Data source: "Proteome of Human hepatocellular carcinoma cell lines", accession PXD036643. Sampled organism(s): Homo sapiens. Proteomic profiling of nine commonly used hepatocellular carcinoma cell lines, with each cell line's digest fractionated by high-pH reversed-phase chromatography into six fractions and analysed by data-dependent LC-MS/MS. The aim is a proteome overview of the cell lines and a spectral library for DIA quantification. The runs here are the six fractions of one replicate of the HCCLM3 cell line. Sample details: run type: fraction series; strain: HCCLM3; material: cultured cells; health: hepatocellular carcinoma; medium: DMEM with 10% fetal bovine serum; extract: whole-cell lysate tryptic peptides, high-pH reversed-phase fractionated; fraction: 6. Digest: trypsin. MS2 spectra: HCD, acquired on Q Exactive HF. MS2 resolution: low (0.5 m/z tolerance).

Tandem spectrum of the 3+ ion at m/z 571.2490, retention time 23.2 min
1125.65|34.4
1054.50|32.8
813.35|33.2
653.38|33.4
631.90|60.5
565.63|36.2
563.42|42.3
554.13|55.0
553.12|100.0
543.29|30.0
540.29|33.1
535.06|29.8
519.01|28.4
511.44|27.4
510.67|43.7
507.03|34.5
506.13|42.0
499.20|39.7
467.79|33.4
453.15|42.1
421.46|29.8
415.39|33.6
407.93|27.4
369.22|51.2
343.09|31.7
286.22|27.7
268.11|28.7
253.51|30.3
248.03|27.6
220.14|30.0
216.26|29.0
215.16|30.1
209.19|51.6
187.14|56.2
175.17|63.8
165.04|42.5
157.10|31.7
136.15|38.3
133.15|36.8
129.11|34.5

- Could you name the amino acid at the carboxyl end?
  Arginine [R].

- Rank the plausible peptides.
    C[Carbamidomethyl]SMAHAQLC[Carbamidomethyl]FHGHR - 0.99

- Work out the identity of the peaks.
  - 175.17: y1
- 631.90: y10++
- 369.22: y3
- 563.42: y9++
- 506.13: y4
- 133.15: a1
- 565.63: p-H2O+++
- 1125.65: y9
- 467.79: b12+++
- 653.38: y5
- 813.35: y6
- 1054.50: y8
- 157.10: y1-H2O
- 220.14: a2
- 421.46: y10+++
- 248.03: b2

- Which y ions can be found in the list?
  y1, y3, y4, y5, y6, y8, y9 and y10.

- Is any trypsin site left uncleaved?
  Count: 0.